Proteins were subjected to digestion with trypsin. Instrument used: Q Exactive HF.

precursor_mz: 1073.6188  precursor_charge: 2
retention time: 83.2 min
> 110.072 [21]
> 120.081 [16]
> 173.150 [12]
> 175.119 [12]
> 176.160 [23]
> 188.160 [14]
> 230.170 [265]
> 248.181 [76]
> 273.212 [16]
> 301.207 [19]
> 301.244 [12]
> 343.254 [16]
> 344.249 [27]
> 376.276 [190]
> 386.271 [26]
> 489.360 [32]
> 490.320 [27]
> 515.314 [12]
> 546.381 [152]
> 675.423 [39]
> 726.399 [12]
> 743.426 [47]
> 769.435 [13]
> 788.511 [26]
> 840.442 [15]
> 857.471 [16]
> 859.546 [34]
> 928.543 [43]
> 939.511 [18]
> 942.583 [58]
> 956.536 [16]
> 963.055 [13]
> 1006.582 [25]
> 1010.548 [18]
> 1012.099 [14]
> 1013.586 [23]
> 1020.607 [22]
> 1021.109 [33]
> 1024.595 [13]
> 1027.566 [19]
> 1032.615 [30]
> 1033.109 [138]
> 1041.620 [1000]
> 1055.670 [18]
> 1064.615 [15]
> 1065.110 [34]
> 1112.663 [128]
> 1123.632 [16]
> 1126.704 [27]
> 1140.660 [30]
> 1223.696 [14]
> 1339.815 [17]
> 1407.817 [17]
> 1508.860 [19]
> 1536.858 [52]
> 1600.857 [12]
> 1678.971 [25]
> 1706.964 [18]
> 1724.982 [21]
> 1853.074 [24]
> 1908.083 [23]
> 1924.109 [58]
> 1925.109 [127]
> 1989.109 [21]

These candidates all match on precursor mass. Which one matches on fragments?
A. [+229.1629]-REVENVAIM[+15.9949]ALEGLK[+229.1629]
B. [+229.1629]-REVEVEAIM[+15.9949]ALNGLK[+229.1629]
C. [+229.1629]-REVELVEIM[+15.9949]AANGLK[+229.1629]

A. Count of matched b and y ions: 15 for A, 7 for B and 7 for C.

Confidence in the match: firm, 99%
Marked peaks:
* 376.276 = y1
* 489.360 = y2
* 546.381 = y3
* 675.423 = y4
* 788.511 = y5
* 859.546 = y6
* 1006.582 = y7
* 386.271 = b1
* 515.314 = b2
* 743.426 = b4
* 857.471 = b5
* 956.536 = b6
* 1027.566 = b7
* 1140.660 = b8
* 1600.857 = b12
* 942.583 = y7-CH4SO
* 1055.670 = y8-CH4SO
* 1126.704 = y9-CH4SO
* 1339.815 = y11-CH4SO
* 726.399 = b4-NH3
* 840.442 = b5-NH3
* 939.511 = b6-NH3
* 1010.548 = b7-NH3
* 1123.632 = b8-NH3
* 1223.696 = b9-CH4SO
* 1407.817 = b11-CH4SO
* 1536.858 = b12-CH4SO
* 1706.964 = b14-CH4SO
* 928.543 = a6
* 1112.663 = a8
* 1041.620 = precursor-CH4SO++
* 1064.615 = precursor-H2O++
* 1065.110 = precursor-NH3++
* 230.170 = tag ion